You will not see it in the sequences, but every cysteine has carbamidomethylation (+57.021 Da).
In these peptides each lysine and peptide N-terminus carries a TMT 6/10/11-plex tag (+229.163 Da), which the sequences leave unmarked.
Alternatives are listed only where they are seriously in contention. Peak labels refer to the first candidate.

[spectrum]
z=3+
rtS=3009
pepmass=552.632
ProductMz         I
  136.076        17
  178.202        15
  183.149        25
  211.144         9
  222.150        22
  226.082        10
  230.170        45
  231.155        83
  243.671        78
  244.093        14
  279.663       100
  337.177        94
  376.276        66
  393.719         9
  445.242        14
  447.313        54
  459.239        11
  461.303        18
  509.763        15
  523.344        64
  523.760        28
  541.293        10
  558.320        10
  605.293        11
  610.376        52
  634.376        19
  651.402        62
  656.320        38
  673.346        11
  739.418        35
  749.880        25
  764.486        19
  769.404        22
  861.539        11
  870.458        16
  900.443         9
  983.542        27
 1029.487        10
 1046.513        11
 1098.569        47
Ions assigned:
b3 2+: 279.663
b4 2+: 337.177
y1: 376.276
y2: 447.313
y3: 610.376
y7: 1098.569
intact tag: 230.170
b4-NH3: 656.320
y4: 739.418
b7 2+: 523.760
y6: 983.542
b5-NH3: 769.404
b2 2+: 222.150
imm. Y: 136.076
y5: 870.458
b7: 1046.513
b4: 673.346
b6 2+: 459.239
b8 2+: 605.293
b7-NH3: 1029.487
b3: 558.320
b3-NH3: 541.293
b5 2+: 393.719
b6-NH3: 900.443
Candidate sequences: {"GRN[Deamidated]DLMEYAK": "99%"}
Elemental formula: C66[13C]8H120N16[15N]2O22S
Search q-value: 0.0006
Neutral mass: 1654.874 Da

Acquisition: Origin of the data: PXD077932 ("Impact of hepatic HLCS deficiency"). Species: Mus musculus. Experimental condition: run type: fraction series; material: liver; genotype: Hlcs floxed; time: 24 h fasted; tmt mix: eGFP-injected control and iCre-injected Hlcs liver knockout; fraction: 15. Proteolysis: trypsin. Setup: Orbitrap Fusion Lumos, HCD.